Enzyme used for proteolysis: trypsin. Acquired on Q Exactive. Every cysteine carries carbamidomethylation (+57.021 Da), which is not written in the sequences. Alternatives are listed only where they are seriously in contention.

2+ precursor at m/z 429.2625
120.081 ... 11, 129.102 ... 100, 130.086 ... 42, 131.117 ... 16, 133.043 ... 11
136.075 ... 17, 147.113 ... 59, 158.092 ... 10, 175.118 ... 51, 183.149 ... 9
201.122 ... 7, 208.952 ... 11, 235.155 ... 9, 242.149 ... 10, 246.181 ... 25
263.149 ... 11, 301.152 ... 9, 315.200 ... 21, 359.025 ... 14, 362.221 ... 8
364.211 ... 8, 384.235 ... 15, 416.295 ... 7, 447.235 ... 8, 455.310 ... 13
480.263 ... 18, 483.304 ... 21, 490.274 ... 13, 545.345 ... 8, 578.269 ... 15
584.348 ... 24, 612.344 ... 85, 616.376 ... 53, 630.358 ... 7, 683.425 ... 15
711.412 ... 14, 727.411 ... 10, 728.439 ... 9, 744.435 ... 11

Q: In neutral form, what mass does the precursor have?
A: 856.510 Da, found by subtracting 1.00728 from the m/z and multiplying the difference by 2.

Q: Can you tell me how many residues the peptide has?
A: It contains 7 residues.

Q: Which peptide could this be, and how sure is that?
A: RVQVEVK
Confidence: probable
Alternatives: none in contention

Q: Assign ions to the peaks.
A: y1-H2O = 129.102 | b5 = 612.344 | y1 = 147.113 | y1-NH3 = 130.086 | y2 = 246.181 | a5 = 584.348 | b4 = 483.304 | b3 = 384.235 | b6 = 711.412 | a4 = 455.310

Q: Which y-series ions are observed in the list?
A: y1 and y2.

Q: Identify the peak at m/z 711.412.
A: m/z 711.412 is assigned as b6, that is, the first 6 residues (RVQVEV), charge 1+.

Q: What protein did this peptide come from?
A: Kinesin family member 13B (Kif13b, A0ABK0LK29), residues 1104 to 1110.